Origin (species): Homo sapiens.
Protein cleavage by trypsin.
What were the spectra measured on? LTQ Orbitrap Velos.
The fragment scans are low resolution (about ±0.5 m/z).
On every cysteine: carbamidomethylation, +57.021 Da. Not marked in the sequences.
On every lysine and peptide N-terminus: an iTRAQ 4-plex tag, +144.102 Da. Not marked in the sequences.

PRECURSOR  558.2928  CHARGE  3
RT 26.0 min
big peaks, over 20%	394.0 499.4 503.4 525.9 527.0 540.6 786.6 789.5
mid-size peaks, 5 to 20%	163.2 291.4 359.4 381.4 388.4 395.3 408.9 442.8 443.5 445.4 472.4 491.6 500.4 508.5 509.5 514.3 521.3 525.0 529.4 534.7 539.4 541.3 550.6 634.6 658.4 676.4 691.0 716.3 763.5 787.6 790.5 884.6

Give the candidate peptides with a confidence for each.
YHCAIPGS(ph)KK - firm, 99%

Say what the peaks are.
291.4 → y1
394.0 → y5-H3PO4^2
395.3 → b5^2
442.8 → y5^2
445.4 → b2
472.4 → b7^2
499.4 → y6^2
525.9 → precursor-H3PO4^3
634.6 → y9-H3PO4^2
658.4 → b4-H2O
676.4 → b4
786.6 → y5-H3PO4
789.5 → b5
790.5 → b5 M+1
884.6 → y5

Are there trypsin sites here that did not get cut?
1, namely after K9.

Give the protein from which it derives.
Intermembrane lipid transfer protein VPS13C (VPS13C, Q709C8), residues 3634 to 3643.

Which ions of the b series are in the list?
b2, b4, b5 and b7.

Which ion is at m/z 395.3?
Identity of m/z 395.3: b5^2 - the first 5 residues (YHCAI), charge 2+.